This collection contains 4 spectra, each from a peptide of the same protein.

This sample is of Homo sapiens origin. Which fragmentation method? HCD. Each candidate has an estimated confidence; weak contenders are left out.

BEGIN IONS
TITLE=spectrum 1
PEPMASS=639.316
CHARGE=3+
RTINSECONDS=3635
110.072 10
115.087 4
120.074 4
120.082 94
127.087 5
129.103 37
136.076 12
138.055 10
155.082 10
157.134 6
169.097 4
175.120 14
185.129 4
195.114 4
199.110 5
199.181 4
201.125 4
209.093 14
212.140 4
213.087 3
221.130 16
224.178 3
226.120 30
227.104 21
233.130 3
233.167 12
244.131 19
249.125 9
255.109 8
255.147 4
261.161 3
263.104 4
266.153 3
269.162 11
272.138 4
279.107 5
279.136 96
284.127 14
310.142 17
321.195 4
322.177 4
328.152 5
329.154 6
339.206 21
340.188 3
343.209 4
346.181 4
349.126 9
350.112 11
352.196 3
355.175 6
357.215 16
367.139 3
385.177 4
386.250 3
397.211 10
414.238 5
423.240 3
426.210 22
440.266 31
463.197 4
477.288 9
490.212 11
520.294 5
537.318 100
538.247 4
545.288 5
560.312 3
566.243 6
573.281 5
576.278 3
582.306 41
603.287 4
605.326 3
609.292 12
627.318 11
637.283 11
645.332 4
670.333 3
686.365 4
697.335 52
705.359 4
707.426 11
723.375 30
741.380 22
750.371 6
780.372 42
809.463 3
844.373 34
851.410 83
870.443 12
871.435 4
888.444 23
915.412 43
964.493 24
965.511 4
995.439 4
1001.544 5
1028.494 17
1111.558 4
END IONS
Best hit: DKLGPETFLAM(ox)DRFPY
Match probability: 99%
Annotated peaks: {"279.14": "y2", "426.21": "y3", "582.31": "y4", "697.34": "y5", "844.37": "y6", "915.41": "y7", "1028.49": "y8", "780.37": "y13(2+)", "244.13": "b2", "357.22": "b3", "414.24": "b4", "741.38": "b7", "888.44": "b8", "1001.54": "b9", "851.41": "y7-CH4SO", "964.49": "y8-CH4SO", "1111.56": "y9-CH4SO", "226.12": "b2-H2O", "227.10": "b2-NH3", "339.21": "b3-H2O", "340.19": "b3-NH3", "397.21": "b4-NH3", "199.11": "b4-NH3(2+)", "723.38": "b7-H2O", "870.44": "b8-H2O", "871.44": "b8-NH3", "127.09": "internal GP-CO", "155.08": "internal GP", "157.13": "internal LA-CO", "185.13": "internal LA", "221.13": "internal TF-CO", "233.17": "internal FL-CO", "249.13": "internal TF", "261.16": "internal FL", "272.14": "internal DR", "284.13": "internal GPE", "310.14": "internal PET-H2O", "328.15": "internal PET", "385.18": "internal GPET", "490.21": "internal AM(ox)DR", "566.24": "internal M(ox)DRF", "120.08": "Imm-F", "136.08": "Imm-Y"}

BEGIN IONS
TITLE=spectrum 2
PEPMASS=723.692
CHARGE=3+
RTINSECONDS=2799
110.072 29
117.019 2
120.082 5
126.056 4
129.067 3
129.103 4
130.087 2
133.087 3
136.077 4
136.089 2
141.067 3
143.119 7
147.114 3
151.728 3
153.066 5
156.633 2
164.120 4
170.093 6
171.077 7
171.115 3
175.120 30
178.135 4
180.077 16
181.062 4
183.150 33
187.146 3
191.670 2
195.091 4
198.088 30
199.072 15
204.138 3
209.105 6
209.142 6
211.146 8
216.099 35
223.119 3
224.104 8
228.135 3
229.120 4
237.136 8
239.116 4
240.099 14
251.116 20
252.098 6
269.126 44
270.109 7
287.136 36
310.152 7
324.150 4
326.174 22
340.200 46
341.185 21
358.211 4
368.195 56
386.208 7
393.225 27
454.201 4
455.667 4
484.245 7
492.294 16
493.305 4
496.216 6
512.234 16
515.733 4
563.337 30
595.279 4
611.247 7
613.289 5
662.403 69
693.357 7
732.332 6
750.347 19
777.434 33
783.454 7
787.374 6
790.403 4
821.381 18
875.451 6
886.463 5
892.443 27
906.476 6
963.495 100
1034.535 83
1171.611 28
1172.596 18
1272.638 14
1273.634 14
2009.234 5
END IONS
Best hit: QSAVPLDGETHAGEDVAVFAR
Match probability: 99%
Annotated peaks: {"175.12": "y1", "393.23": "y3", "492.29": "y4", "563.34": "y5", "662.40": "y6", "777.43": "y7", "906.48": "y8", "963.50": "y9", "1034.54": "y10", "1171.61": "y11", "1272.64": "y12", "787.37": "y15(2+)", "892.44": "y17(2+)", "216.10": "b2", "287.14": "b3", "386.21": "b4", "198.09": "b2-H2O", "199.07": "b2-NH3", "269.13": "b3-H2O", "270.11": "b3-NH3", "368.20": "b4-H2O", "693.36": "b7-H2O", "595.28": "b12-NH3(2+)", "358.21": "a4", "129.07": "internal AG", "143.12": "internal AV-CO", "171.12": "internal AV", "183.15": "internal PL-CO", "209.11": "internal HA", "211.15": "internal PL", "229.12": "internal LD", "239.12": "internal TH", "310.15": "internal THA", "326.17": "internal PLD", "613.29": "internal PLDGET", "110.07": "Imm-H", "120.08": "Imm-F", "1273.63": "y12+i"}

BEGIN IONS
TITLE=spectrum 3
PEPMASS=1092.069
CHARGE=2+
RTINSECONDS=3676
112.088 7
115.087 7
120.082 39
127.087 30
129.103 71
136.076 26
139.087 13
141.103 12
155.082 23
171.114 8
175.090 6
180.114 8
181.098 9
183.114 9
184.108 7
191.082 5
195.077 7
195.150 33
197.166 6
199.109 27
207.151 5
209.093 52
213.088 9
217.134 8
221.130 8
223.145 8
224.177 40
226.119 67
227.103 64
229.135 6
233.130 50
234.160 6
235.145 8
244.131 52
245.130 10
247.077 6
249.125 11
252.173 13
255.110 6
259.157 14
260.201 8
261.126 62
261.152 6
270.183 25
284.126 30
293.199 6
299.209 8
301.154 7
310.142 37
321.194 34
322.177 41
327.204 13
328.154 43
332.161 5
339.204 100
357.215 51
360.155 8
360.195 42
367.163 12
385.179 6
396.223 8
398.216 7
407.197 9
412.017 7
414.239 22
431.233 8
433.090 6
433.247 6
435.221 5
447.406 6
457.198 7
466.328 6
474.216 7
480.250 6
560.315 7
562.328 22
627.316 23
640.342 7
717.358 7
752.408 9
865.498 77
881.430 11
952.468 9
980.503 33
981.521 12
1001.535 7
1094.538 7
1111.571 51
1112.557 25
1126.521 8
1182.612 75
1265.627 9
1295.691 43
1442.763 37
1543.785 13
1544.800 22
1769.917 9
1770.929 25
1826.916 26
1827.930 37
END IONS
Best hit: DKLGPETFLAMDRFPYVAL
Match probability: 99%
Annotated peaks: {"562.33": "y5", "865.50": "y7", "1111.57": "y9", "1182.61": "y10", "1295.69": "y11", "1442.76": "y12", "1543.79": "y13", "1769.92": "y15", "1826.92": "y16", "244.13": "b2", "357.22": "b3", "414.24": "b4", "640.34": "b6", "1001.54": "b9", "1094.54": "y9-NH3", "226.12": "b2-H2O", "227.10": "b2-NH3", "339.20": "b3-H2O", "396.22": "b4-H2O", "127.09": "internal GP-CO", "155.08": "internal GP", "171.11": "internal LG", "217.13": "internal FP-CO", "221.13": "internal TF-CO", "233.13": "internal PY-CO", "245.13": "internal FP", "247.08": "internal MD", "249.13": "internal TF", "261.13": "internal PY", "284.13": "internal GPE", "299.21": "internal KLG", "310.14": "internal PET-H2O", "328.15": "internal PET", "360.20": "internal PYV", "431.23": "internal PYVA", "433.25": "internal TFLA", "474.22": "internal AMDR", "112.09": "Imm-R-NH3", "120.08": "Imm-F", "136.08": "Imm-Y", "1544.80": "y13+i", "1827.93": "y16+i"}

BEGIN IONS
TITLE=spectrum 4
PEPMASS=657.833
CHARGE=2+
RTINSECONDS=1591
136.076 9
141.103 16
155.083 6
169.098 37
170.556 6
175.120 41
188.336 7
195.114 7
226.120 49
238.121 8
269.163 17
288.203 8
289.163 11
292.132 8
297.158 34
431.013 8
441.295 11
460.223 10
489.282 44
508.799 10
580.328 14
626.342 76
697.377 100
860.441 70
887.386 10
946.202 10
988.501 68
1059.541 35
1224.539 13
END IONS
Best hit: ASPAGAYAHTVNR
Match probability: 99%
Annotated peaks: {"175.12": "y1", "289.16": "y2", "489.28": "y4", "626.34": "y5", "697.38": "y6", "860.44": "y7", "988.50": "y9", "1059.54": "y10", "238.12": "b3-H2O", "141.10": "internal PA-CO", "169.10": "internal PA", "226.12": "internal PAG", "292.13": "internal GAY", "297.16": "internal PAGA", "460.22": "internal PAGAY", "136.08": "Imm-Y"}

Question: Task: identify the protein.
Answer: Alkaline phosphatase, germ cell type (ALPG, P10696).

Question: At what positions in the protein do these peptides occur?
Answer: DKLGPETFLAMDRFPY (80-95), DKLGPETFLAMDRFPYVAL (80-98), ASPAGAYAHTVNR (173-185), QSAVPLDGETHAGEDVAVFAR (441-461).

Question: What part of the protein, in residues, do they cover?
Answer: 10% coverage, from 53 of 532 residues.